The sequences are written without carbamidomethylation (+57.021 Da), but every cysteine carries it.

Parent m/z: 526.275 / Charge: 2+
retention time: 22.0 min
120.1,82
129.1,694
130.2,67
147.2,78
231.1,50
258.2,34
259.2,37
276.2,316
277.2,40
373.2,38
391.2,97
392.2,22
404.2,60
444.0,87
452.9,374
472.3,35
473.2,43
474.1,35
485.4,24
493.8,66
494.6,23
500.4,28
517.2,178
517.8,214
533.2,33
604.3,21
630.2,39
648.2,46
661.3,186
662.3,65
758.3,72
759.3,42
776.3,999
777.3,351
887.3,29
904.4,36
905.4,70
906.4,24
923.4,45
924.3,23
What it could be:
  FKDGAEKEK	0.99
Share of listed intensity explained: 78%; Backbone bonds with an ion: 7 of 8; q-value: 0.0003; Residues whose order the peaks leave open: K7-E8
Peak identities: {"129.1": "y1-H2O", "147.2": "y1", "276.2": "b2 or y2", "373.2": "b3-H2O", "391.2": "b3", "392.2": "b3+i", "404.2": "y3", "452.9": "y8(2+)", "517.2": "precursor-H2O(2+)", "533.2": "y4", "604.3": "y5", "630.2": "b6-H2O", "648.2": "b6", "661.3": "y6", "662.3": "y6+i", "776.3": "y7", "777.3": "y7+i", "904.4": "y8", "905.4": "b8", "906.4": "b8+i"}

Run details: Proteins were cut into peptides with trypsin. Peptides were fragmented with HCD. Expect fragment mass errors of up to 0.5 m/z.